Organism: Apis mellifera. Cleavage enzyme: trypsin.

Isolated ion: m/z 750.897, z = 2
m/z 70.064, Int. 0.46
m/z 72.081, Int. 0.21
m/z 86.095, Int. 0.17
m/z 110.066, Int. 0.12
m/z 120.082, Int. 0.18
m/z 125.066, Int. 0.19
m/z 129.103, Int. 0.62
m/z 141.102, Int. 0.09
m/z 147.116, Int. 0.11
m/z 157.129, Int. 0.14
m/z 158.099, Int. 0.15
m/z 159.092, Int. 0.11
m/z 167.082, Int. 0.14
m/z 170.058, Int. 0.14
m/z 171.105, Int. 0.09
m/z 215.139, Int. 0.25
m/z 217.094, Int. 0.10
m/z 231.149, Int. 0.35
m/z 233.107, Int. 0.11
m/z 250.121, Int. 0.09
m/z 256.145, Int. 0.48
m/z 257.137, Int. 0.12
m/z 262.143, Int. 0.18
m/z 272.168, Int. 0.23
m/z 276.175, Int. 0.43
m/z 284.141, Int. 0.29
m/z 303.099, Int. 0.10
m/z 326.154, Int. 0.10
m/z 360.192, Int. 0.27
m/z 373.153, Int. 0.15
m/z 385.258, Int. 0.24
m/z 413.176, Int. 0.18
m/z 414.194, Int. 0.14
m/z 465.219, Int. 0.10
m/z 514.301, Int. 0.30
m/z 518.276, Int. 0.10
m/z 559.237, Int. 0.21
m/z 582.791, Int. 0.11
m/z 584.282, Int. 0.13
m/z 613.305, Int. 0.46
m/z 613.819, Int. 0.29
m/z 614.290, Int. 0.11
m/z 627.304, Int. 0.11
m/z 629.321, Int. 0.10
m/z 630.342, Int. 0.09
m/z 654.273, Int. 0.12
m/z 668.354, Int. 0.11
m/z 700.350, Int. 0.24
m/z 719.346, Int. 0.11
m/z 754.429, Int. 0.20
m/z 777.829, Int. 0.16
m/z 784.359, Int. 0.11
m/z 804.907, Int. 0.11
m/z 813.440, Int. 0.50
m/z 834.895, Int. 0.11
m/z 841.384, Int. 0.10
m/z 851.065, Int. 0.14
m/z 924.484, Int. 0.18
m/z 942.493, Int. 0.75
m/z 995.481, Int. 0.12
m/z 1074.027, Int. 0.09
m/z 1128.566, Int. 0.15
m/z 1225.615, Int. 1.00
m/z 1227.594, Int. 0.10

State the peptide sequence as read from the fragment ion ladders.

Precursor record: m/z 750.897 | charge 2+ | neutral mass 1499.779 Da.

y ladder (C-terminus first), start = water + proton (19.018):
y2 272.168: +253.150 = a mass that would fit P + R
y3 385.258: +113.090 = L/I
y4 514.301: +129.043 = E
y5 629.321: +115.020 = D
y6 700.350: +71.029 = A
y7 813.440: +113.090 = L/I
y8 942.493: +129.053 = E
y9 1128.566: +186.073 = W
y10 1225.615: +97.049 = P
Whole peptide (MH+) minus the last y ion: 275.17 = a mass that would fit F + K

Partial sequence: [gap 275.17]PWELADEL[gap 253.150]. Each L may be isoleucine.

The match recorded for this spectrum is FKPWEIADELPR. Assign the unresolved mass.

The gap of 275.17 is FK, calculated 275.163.
The gap of 253.150 is PR, calculated 253.154.
The peptide's calculated mass is 1499.777 Da.

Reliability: secure
Fragment annotation: 70.064 Imm-P; 86.095 Imm-L/I; 120.082 Imm-F; 159.092 Imm-W; 256.145 internal-PW-CO; 272.168 y2; 276.175 b2; 284.141 internal-PW; 385.258 y3; 413.176 internal-PWE; 514.301 y4; 613.305 y10 2+; 629.321 y5; 668.354 y11-H2O 2+; 700.350 y6; 813.440 y7; 924.484 y8-H2O; 942.493 y8; 1128.566 y9; 1225.615 y10